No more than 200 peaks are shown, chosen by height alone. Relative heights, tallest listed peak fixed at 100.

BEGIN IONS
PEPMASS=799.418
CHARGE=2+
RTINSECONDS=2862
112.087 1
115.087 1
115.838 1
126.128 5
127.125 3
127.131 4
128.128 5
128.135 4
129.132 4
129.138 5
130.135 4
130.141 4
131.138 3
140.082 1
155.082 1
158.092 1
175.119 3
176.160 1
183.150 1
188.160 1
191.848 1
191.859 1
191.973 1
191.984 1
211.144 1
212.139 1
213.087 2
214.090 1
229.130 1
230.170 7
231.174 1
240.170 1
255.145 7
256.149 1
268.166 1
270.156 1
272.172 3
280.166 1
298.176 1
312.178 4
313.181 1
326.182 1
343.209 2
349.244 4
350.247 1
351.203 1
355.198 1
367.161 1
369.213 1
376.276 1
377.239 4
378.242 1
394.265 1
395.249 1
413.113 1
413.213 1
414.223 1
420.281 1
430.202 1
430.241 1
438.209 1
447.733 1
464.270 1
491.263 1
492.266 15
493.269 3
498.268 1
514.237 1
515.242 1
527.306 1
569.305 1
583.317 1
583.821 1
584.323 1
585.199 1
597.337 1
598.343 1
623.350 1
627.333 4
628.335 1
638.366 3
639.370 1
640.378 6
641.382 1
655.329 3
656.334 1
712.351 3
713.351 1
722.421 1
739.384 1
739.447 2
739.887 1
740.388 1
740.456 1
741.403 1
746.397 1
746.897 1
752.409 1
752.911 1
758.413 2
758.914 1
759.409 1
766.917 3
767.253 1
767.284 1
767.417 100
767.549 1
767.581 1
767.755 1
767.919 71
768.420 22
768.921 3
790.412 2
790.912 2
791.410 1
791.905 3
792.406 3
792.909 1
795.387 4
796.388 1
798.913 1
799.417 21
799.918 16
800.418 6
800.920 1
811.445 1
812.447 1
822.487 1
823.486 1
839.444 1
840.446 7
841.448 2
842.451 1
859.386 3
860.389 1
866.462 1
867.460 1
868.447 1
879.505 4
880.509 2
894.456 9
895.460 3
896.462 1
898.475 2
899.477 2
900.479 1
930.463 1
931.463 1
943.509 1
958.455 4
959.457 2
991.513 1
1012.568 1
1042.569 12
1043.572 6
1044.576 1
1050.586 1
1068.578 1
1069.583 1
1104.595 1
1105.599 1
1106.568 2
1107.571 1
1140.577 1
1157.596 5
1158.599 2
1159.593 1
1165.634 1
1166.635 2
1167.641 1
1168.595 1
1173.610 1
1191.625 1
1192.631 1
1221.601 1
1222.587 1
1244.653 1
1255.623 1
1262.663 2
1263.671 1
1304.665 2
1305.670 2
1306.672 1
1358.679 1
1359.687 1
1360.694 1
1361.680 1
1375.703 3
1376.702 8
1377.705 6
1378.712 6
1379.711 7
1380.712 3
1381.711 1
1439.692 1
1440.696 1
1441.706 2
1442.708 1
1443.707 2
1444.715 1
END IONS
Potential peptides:
1. [TMT6plex]-FDYGM[Oxidation]VPISAPR - 99%
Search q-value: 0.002
Protein's organism: Mus musculus
Observed mass: 1596.821 Da
Termini: one end was not made by the enzyme
Residues whose order the peaks leave open: P7-I8
Fragment ions: 175.119 = y1; 272.172 = y2; 343.209 = y3; 430.241 = y4; 640.378 = y6; 739.447 = y7; 943.509 = y9; 1106.568 = y10; 1221.601 = y11; 377.239 = b1; 492.266 = b2; 655.329 = b3; 712.351 = b4; 859.386 = b5; 958.455 = b6; 1168.595 = b8; 1255.623 = b9; 158.092 = y1-17; 255.145 = y2-17; 326.182 = y3-17; 413.213 = y4-17; 623.350 = y6-17; 312.178 = y6-17^2; 722.421 = y7-17; 822.487 = y8-64; 879.505 = y9-64; 1042.569 = y10-64; 1157.596 = y11-64; 795.387 = b5-64; 894.456 = b6-64; 991.513 = b7-64; 1104.595 = b8-64; 1191.625 = b9-64; 1262.663 = b10-64; 349.244 = a1; 464.270 = a2; 627.333 = a3; 930.463 = a6; 767.417 = parent-64^2; 790.412 = parent-18^2; 799.417 = parent^2; 280.166 = int. PIS-18; 298.176 = int. PIS; 369.213 = int. PISA; 112.087 = imm(R-17); 230.170 = cleaved tag; 126.128 = reporter ion; 127.125 = reporter ion; 127.131 = reporter ion; 128.128 = reporter ion; 128.135 = reporter ion; 129.132 = reporter ion; 129.138 = reporter ion; 130.135 = reporter ion; 130.141 = reporter ion; 131.138 = reporter ion; 231.174 = cleaved tag+i; 256.149 = y2-17+i; 350.247 = a1+i; 378.242 = b1+i; 493.269 = b2+i; 628.335 = a3+i; 641.382 = y6+i; 656.334 = b3+i; 713.351 = b4+i; 740.456 = y7+i; 790.912 = parent-18^2+i; 791.410 = parent-18^2+2i; 796.388 = b5-64+i; 799.918 = parent^2+i; 800.418 = parent^2+2i; 800.920 = parent^2+3i; 823.486 = y8-64+i; 860.389 = b5+i; 880.509 = y9-64+i; 895.460 = b6-64+i; 896.462 = b6-64+2i; 931.463 = a6+i; 959.457 = b6+i; 1043.572 = y10-64+i; 1044.576 = y10-64+2i; 1105.599 = b8-64+i; 1107.571 = y10+i; 1158.599 = y11-64+i; 1159.593 = y11-64+2i; 1192.631 = b9-64+i; 1263.671 = b10-64+i

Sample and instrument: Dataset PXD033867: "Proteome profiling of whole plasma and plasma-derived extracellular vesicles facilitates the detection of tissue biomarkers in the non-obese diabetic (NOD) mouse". The sample analysed here came from Mus musculus. Plasma from pre-diabetic NOD mice (a type 1 diabetes model) was profiled as whole depleted plasma and as plasma-derived extracellular vesicle fractions. The aim was to test whether parallel analysis increases proteome depth and helps find tissue-enriched proteins. Experimental condition: strain: NOD; fraction: HiRIEF fraction 01. The digest was prepared with trypsin. Mass spectrometer Q Exactive HF, fragmentation HCD.